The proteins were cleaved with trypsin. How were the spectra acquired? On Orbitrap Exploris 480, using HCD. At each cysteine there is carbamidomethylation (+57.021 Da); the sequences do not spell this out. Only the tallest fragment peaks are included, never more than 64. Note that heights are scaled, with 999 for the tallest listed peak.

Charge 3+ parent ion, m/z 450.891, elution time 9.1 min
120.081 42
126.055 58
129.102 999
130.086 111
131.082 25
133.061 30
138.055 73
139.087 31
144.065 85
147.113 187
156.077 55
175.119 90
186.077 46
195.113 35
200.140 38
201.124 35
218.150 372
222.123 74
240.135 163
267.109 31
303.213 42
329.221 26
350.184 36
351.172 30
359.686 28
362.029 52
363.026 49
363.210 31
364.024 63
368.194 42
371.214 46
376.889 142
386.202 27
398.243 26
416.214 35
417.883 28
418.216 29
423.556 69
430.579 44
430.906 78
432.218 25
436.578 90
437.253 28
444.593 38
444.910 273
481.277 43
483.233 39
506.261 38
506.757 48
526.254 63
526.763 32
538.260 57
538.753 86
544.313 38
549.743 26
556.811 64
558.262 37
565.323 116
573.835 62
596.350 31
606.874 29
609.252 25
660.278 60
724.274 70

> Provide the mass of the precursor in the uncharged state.
A neutral mass of 1349.651 Da follows from (m/z − 1.00728) × 3.

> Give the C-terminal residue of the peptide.
K (lysine).

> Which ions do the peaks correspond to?
129.102 = y_1-H2O, 130.086 = y_1-NH3, 147.113 = y_1, 200.140 = y_2-H2O, 201.124 = y_2-NH3, 218.150 = y_2, 240.135 = b_2-H2O, 368.194 = b_3-H2O, 386.202 = b_3, 416.214 = y_4-CH4SO, 481.277 = b_4-H2O, 483.233 = y_8^2, 538.260 = y_9-H2O^2, 538.753 = y_9-NH3^2, 609.252 = y_5, 660.278 = y_6-CH4SO, 724.274 = y_6

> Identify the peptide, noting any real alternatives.
EKQLKDEM(ox)DAK [confident]